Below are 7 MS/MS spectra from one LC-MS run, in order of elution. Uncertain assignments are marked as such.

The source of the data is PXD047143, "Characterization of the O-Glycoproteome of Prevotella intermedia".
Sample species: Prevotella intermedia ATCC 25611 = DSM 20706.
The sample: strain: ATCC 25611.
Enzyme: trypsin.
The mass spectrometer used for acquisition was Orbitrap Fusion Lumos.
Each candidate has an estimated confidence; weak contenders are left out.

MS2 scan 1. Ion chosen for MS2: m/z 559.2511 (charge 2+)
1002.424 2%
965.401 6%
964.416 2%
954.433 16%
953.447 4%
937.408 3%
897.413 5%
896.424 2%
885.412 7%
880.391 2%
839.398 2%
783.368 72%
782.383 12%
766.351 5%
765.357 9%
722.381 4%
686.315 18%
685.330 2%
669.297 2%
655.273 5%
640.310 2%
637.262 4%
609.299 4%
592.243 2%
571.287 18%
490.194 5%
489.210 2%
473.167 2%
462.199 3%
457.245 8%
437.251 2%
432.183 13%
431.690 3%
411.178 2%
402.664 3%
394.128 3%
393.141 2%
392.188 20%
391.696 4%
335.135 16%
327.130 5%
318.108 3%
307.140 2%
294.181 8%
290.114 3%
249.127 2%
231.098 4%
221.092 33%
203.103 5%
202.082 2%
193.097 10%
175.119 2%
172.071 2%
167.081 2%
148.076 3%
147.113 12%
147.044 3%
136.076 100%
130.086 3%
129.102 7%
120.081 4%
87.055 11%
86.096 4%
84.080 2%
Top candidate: YGNPN[Deamidated]NYFK, 95%
Modifications: deamidation on N5
Elemental formula: C52H68N12O16
Source protein: Uncharacterized protein (CUB97_09355, A0A2M8MBF3)
Assignments:
1002.424 2% <?>
965.401 6% <?>
964.416 2% <?>
954.433 16% <y8>
953.447 4% <?>
937.408 3% <y8-NH3>
897.413 5% <y7>
896.424 2% <?>
885.412 7% <?>
880.391 2% <y7-NH3>
839.398 2% <?>
783.368 72% <y6>
782.383 12% <?>
766.351 5% <?>
765.357 9% <?>
722.381 4% <?>
686.315 18% <y5>
685.330 2% <?>
669.297 2% <?>
655.273 5% <?>
640.310 2% <?>
637.262 4% <int. PN[Deamidated]NYF>
609.299 4% <?>
592.243 2% <?>
571.287 18% <y4>
490.194 5% <int. PN[Deamidated]NY>
489.210 2% <?>
473.167 2% <?>
462.199 3% <?>
457.245 8% <y3>
437.251 2% <?>
432.183 13% <b4>
431.690 3% <?>
411.178 2% <?>
402.664 3% <?>
394.128 3% <?>
393.141 2% <int. N[Deamidated]NY>
392.188 20% <y6^2+>
391.696 4% <?>
335.135 16% <b3>
327.130 5% <int. NPN[Deamidated]>
318.108 3% <b3-NH3>
307.140 2% <a3>
294.181 8% <y2>
290.114 3% <?>
249.127 2% <?>
231.098 4% <?>
221.092 33% <b2>
203.103 5% <?>
202.082 2% <?>
193.097 10% <a2>
175.119 2% <?>
172.071 2% <int. GN>
167.081 2% <?>
148.076 3% <?>
147.113 12% <y1>
147.044 3% <?>
136.076 100% <immonium Y>
130.086 3% <y1-NH3>
129.102 7% <y1-H2O>
120.081 4% <immonium F>
87.055 11% <immonium N>
86.096 4% <?>
84.080 2% <immonium K-NH3>

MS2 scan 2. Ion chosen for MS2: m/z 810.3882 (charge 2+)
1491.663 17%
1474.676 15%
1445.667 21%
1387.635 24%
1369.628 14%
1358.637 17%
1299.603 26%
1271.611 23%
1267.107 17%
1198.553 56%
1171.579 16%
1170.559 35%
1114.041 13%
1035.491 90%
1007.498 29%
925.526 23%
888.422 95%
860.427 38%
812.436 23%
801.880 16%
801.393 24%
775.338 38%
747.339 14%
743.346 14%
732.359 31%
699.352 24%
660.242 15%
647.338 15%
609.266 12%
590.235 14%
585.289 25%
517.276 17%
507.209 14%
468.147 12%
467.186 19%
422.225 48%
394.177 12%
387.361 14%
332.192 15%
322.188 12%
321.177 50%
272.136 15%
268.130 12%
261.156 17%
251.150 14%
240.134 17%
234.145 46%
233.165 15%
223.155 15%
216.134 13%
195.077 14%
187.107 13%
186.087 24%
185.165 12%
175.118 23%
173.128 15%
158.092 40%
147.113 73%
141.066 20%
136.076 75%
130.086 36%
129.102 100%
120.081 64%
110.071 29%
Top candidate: ETN[Ammonia-loss]RYQIFYTSSK, 65%; ETNRYQ[Ammonia-loss]IFYTSSK, 5%
Assignments under the best match:
1491.663 17% <?>
1474.676 15% <?>
1445.667 21% <?>
1387.635 24% <?>
1369.628 14% <?>
1358.637 17% <?>
1299.603 26% <b10>
1271.611 23% <a10>
1267.107 17% <?>
1198.553 56% <b9>
1171.579 16% <?>
1170.559 35% <a9>
1114.041 13% <?>
1035.491 90% <b8>
1007.498 29% <a8>
925.526 23% <?>
888.422 95% <b7>
860.427 38% <a7>
812.436 23% <?>
801.880 16% <p-NH3^2+>
801.393 24% <?>
775.338 38% <b6>
747.339 14% <a6>
743.346 14% <?>
732.359 31% <y6>
699.352 24% <?>
660.242 15% <?>
647.338 15% <?>
609.266 12% <?>
590.235 14% <?>
585.289 25% <y5>
517.276 17% <?>
507.209 14% <?>
468.147 12% <?>
467.186 19% <b4-NH3>
422.225 48% <y4>
394.177 12% <?>
387.361 14% <?>
332.192 15% <?>
322.188 12% <?>
321.177 50% <y3>
272.136 15% <?>
268.130 12% <?>
261.156 17% <?>
251.150 14% <?>
240.134 17% <?>
234.145 46% <y2>
233.165 15% <?>
223.155 15% <?>
216.134 13% <y2-H2O>
195.077 14% <?>
187.107 13% <?>
186.087 24% <?>
185.165 12% <?>
175.118 23% <?>
173.128 15% <?>
158.092 40% <?>
147.113 73% <y1>
141.066 20% <?>
136.076 75% <immonium Y>
130.086 36% <y1-NH3>
129.102 100% <y1-H2O>
120.081 64% <immonium F>
110.071 29% <?>

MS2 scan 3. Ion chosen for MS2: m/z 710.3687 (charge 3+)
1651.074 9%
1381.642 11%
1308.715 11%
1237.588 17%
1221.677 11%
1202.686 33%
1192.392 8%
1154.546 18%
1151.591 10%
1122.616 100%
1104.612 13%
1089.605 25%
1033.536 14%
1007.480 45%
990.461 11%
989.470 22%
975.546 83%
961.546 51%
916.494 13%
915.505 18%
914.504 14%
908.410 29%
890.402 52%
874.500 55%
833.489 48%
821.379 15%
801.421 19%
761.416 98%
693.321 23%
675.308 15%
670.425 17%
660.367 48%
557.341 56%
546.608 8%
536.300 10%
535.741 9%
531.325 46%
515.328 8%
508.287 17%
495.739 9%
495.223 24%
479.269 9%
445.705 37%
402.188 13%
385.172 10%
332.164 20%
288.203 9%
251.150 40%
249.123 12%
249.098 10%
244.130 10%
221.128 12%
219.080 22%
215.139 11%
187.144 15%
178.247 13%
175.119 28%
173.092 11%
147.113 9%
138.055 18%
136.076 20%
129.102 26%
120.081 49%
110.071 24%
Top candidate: LHEDPTQSVFTLTEGK[Carboxymethyl]LR, 75%
Assignments:
1651.074 9% <?>
1381.642 11% <?>
1308.715 11% <y11>
1237.588 17% <b11-H2O>
1221.677 11% <y10>
1202.686 33% <?>
1192.392 8% <?>
1154.546 18% <b10>
1151.591 10% <?>
1122.616 100% <y9>
1104.612 13% <y9-H2O>
1089.605 25% <?>
1033.536 14% <?>
1007.480 45% <b9>
990.461 11% <b9-NH3>
989.470 22% <b9-H2O>
975.546 83% <y8>
961.546 51% <?>
916.494 13% <?>
915.505 18% <?>
914.504 14% <?>
908.410 29% <b8>
890.402 52% <b8-H2O>
874.500 55% <y7>
833.489 48% <?>
821.379 15% <b7>
801.421 19% <?>
761.416 98% <y6>
693.321 23% <b6>
675.308 15% <b6-H2O>
670.425 17% <?>
660.367 48% <y5>
557.341 56% <?>
546.608 8% <?>
536.300 10% <?>
535.741 9% <?>
531.325 46% <y4>
515.328 8% <?>
508.287 17% <?>
495.739 9% <?>
495.223 24% <b4>
479.269 9% <y8-H2O^2+>
445.705 37% <b8-H2O^2+>
402.188 13% <b7-H2O^2+>
385.172 10% <?>
332.164 20% <?>
288.203 9% <y2>
251.150 40% <b2>
249.123 12% <int. FT>
249.098 10% <?>
244.130 10% <int. GK[Carboxymethyl]>
221.128 12% <int. FT-CO>
219.080 22% <?>
215.139 11% <int. TL>
187.144 15% <int. TL-CO>
178.247 13% <?>
175.119 28% <y1>
173.092 11% <?>
147.113 9% <?>
138.055 18% <?>
136.076 20% <?>
129.102 26% <?>
120.081 49% <immonium F>
110.071 24% <immonium H>

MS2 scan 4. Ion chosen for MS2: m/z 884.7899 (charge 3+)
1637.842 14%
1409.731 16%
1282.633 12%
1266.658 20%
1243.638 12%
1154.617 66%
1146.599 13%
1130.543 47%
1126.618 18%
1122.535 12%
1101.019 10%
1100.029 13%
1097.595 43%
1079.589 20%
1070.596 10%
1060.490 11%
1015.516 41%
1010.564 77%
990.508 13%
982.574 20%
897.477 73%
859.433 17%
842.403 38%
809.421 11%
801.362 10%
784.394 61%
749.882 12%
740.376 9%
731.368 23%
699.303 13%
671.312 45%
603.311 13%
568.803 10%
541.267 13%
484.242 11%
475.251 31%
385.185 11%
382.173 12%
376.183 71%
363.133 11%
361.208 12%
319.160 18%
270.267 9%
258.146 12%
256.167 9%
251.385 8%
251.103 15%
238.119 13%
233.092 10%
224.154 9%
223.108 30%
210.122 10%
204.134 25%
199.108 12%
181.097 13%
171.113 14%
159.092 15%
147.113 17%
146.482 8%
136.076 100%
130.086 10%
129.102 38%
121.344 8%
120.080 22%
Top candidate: NGDRLDILLSGPTGIDGVQQQVGN[Deamidated]GK, 99%
Modifications: deamidation on N24
Elemental formula: C111H186N34O41
Assignments:
1637.842 14% <b16>
1409.731 16% <b14>
1282.633 12% <y13-H2O>
1266.658 20% <?>
1243.638 12% <y12>
1154.617 66% <b11>
1146.599 13% <?>
1130.543 47% <y11>
1126.618 18% <a11>
1122.535 12% <?>
1101.019 10% <?>
1100.029 13% <?>
1097.595 43% <b10>
1079.589 20% <b10-H2O>
1070.596 10% <?>
1060.490 11% <?>
1015.516 41% <y10>
1010.564 77% <b9>
990.508 13% <?>
982.574 20% <a9>
897.477 73% <b8>
859.433 17% <y8>
842.403 38% <y8-NH3>
809.421 11% <?>
801.362 10% <?>
784.394 61% <b7>
749.882 12% <y15^2+>
740.376 9% <?>
731.368 23% <y7>
699.303 13% <?>
671.312 45% <b6>
603.311 13% <y6>
568.803 10% <b11-H2O^2+>
541.267 13% <?>
484.242 11% <int. PTGID>
475.251 31% <y5>
385.185 11% <int. QQQ>
382.173 12% <?>
376.183 71% <y4>
363.133 11% <?>
361.208 12% <?>
319.160 18% <y3>
270.267 9% <?>
258.146 12% <int. LSG>
256.167 9% <?>
251.385 8% <?>
251.103 15% <?>
238.119 13% <?>
233.092 10% <?>
224.154 9% <?>
223.108 30% <?>
210.122 10% <?>
204.134 25% <y2>
199.108 12% <int. PT>
181.097 13% <int. PT-H2O>
171.113 14% <int. GI>
159.092 15% <?>
147.113 17% <y1>
146.482 8% <?>
136.076 100% <?>
130.086 10% <y1-NH3>
129.102 38% <y1-H2O>
121.344 8% <?>
120.080 22% <?>

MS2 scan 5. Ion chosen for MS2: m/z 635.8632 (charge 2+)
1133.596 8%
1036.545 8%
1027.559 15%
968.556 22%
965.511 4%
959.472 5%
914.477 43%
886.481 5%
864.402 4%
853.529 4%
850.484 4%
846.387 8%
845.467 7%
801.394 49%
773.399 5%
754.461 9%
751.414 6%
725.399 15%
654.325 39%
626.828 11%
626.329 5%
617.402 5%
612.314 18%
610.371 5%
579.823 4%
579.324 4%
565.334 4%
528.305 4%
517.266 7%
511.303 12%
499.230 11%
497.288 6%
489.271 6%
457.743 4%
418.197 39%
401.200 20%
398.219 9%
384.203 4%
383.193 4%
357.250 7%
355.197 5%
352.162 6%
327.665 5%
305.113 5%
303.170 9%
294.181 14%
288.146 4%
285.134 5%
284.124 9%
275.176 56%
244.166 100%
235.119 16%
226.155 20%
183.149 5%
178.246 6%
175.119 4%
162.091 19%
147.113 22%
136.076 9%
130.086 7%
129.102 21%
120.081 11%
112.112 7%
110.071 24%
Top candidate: [Delta:H(2)C(2)]-LYDVHFIIPK, 85%
Modifications: an acetaldehyde adduct on the N-terminus
Assignments:
1133.596 8% <?>
1036.545 8% <?>
1027.559 15% <b8>
968.556 22% <y8>
965.511 4% <?>
959.472 5% <?>
914.477 43% <b7>
886.481 5% <a7>
864.402 4% <?>
853.529 4% <y7>
850.484 4% <?>
846.387 8% <?>
845.467 7% <?>
801.394 49% <b6>
773.399 5% <a6>
754.461 9% <y6>
751.414 6% <?>
725.399 15% <?>
654.325 39% <b5>
626.828 11% <?>
626.329 5% <a5>
617.402 5% <y5>
612.314 18% <?>
610.371 5% <?>
579.823 4% <?>
579.324 4% <?>
565.334 4% <?>
528.305 4% <?>
517.266 7% <b4>
511.303 12% <int. HFII>
499.230 11% <int. DVHF>
497.288 6% <int. VHFI>
489.271 6% <a4>
457.743 4% <b7^2+>
418.197 39% <b3>
401.200 20% <b6^2+>
398.219 9% <int. HFI>
384.203 4% <int. VHF>
383.193 4% <?>
357.250 7% <y3>
355.197 5% <?>
352.162 6% <int. DVH>
327.665 5% <b5^2+>
305.113 5% <?>
303.170 9% <b2>
294.181 14% <?>
288.146 4% <?>
285.134 5% <int. HF>
284.124 9% <?>
275.176 56% <a2>
244.166 100% <y2>
235.119 16% <?>
226.155 20% <y2-H2O>
183.149 5% <?>
178.246 6% <?>
175.119 4% <?>
162.091 19% <?>
147.113 22% <y1>
136.076 9% <immonium Y>
130.086 7% <y1-NH3>
129.102 21% <y1-H2O>
120.081 11% <immonium F>
112.112 7% <a1>
110.071 24% <immonium H>

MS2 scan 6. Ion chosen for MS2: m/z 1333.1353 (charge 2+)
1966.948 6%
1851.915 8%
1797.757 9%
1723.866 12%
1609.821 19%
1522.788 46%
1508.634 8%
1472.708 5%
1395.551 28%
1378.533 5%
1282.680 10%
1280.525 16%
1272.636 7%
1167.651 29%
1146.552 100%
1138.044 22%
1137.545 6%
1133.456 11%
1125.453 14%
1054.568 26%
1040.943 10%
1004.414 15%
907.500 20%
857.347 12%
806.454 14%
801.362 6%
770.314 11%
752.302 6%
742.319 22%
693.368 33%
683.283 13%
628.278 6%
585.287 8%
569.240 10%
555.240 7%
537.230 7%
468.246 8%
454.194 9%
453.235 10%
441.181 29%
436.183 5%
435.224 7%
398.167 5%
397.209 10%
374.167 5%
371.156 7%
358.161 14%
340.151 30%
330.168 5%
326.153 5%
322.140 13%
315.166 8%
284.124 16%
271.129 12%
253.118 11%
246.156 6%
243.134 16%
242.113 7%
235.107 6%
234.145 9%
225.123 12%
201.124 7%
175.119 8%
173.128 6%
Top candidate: STANPPMDQNSPE[Methyl]DIFTLGNYLAR, 85%
Modifications: methylation on E13
Elemental formula: C115H177N31O40S
Assignments:
1966.948 6% <y17>
1851.915 8% <y16>
1797.757 9% <?>
1723.866 12% <y15>
1609.821 19% <y14>
1522.788 46% <y13>
1508.634 8% <?>
1472.708 5% <?>
1395.551 28% <?>
1378.533 5% <?>
1282.680 10% <y11>
1280.525 16% <?>
1272.636 7% <?>
1167.651 29% <y10>
1146.552 100% <y20^2+>
1138.044 22% <y20-NH3^2+>
1137.545 6% <y20-H2O^2+>
1133.456 11% <?>
1125.453 14% <?>
1054.568 26% <y9>
1040.943 10% <?>
1004.414 15% <?>
907.500 20% <y8>
857.347 12% <?>
806.454 14% <y7>
801.362 6% <?>
770.314 11% <?>
752.302 6% <?>
742.319 22% <?>
693.368 33% <y6>
683.283 13% <int. PPMDQN>
628.278 6% <?>
585.287 8% <?>
569.240 10% <int. PPMDQ>
555.240 7% <?>
537.230 7% <?>
468.246 8% <?>
454.194 9% <b5-NH3>
453.235 10% <?>
441.181 29% <int. PPMD>
436.183 5% <?>
435.224 7% <?>
398.167 5% <?>
397.209 10% <?>
374.167 5% <b4>
371.156 7% <?>
358.161 14% <?>
340.151 30% <?>
330.168 5% <?>
326.153 5% <int. PPM>
322.140 13% <?>
315.166 8% <?>
284.124 16% <?>
271.129 12% <?>
253.118 11% <?>
246.156 6% <y2>
243.134 16% <?>
242.113 7% <b3-H2O>
235.107 6% <?>
234.145 9% <?>
225.123 12% <?>
201.124 7% <?>
175.119 8% <y1>
173.128 6% <?>

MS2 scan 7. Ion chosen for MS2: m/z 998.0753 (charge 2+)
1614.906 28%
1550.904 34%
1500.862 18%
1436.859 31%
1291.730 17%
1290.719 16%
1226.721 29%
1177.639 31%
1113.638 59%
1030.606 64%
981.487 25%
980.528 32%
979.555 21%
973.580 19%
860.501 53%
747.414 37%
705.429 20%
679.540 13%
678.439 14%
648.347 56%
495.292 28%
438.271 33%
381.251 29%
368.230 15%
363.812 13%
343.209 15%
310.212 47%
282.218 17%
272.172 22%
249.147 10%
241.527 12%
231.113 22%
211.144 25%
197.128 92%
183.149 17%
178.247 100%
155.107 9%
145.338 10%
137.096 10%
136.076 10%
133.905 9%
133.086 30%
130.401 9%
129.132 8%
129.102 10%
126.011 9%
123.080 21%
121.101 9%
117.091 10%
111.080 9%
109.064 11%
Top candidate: [Delta:H(2)C(2)]-LGIAGGPIIM[Oxidation]GILVGTFAPR, 90%
Modifications: an acetaldehyde adduct on the N-terminus and oxidation on M10
Assignments:
1614.906 28% <y16>
1550.904 34% <y16-CH4SO>
1500.862 18% <y14>
1436.859 31% <y14-CH4SO>
1291.730 17% <y12 13C>
1290.719 16% <y12>
1226.721 29% <y12-CH4SO>
1177.639 31% <y11>
1113.638 59% <y11-CH4SO>
1030.606 64% <y10>
981.487 25% <?>
980.528 32% <?>
979.555 21% <?>
973.580 19% <y9>
860.501 53% <y8>
747.414 37% <y7>
705.429 20% <b8>
679.540 13% <?>
678.439 14% <?>
648.347 56% <y6>
495.292 28% <b6>
438.271 33% <b5>
381.251 29% <b4>
368.230 15% <?>
363.812 13% <?>
343.209 15% <y3>
310.212 47% <b3>
282.218 17% <a3>
272.172 22% <y2>
249.147 10% <?>
241.527 12% <?>
231.113 22% <?>
211.144 25% <int. PI>
197.128 92% <b2>
183.149 17% <int. PI-CO>
178.247 100% <?>
155.107 9% <?>
145.338 10% <?>
137.096 10% <?>
136.076 10% <?>
133.905 9% <?>
133.086 30% <?>
130.401 9% <?>
129.132 8% <?>
129.102 10% <?>
126.011 9% <?>
123.080 21% <?>
121.101 9% <?>
117.091 10% <?>
111.080 9% <?>
109.064 11% <?>